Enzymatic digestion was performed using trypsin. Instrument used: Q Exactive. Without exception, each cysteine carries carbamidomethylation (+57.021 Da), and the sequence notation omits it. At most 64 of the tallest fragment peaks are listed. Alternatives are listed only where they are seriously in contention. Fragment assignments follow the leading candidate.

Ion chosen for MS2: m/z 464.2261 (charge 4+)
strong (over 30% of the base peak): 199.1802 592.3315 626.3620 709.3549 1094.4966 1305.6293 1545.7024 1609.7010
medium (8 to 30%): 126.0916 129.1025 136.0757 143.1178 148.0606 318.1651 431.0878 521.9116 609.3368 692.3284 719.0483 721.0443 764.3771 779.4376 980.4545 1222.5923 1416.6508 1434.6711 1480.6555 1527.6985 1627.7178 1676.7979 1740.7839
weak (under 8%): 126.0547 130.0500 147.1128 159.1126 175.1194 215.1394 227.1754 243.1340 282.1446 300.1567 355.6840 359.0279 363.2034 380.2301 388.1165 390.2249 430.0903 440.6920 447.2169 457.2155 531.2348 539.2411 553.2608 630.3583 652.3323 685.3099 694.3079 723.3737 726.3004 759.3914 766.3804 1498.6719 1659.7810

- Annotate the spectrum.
  175.12 → y1
199.18 → a2
227.18 → b2
447.22 → y7++
457.22 → y11+++
539.24 → y9-NH3++
592.33 → y4
685.31 → y11++
764.38 → y6
980.45 → y8
1094.50 → y9
1222.59 → y10
1305.63 → y11-CH4SO
1434.67 → y12-CH4SO
1480.66 → y12-H2O
1498.67 → y12
1609.70 → y13-H2O
1627.72 → y13
1676.80 → y14-CH4SO
1740.78 → y14

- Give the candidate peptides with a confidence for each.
  LLEEM[Oxidation]KNSEGDFNRR (confidence 99%)

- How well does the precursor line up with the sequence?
  The theoretical value, m/z 464.2257, yields a relative error of +0.8 ppm.

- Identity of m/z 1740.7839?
  The identity of the m/z 1740.7839 peak is y14: the last 14 residues (LEEMKNSEGDFNRR), charge 1+.

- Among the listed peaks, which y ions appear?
  y1, y4, y6, y7, y8, y9, y10, y11, y12, y13 and y14.

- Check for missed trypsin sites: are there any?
  2, on the C-terminal side of K6 and R14.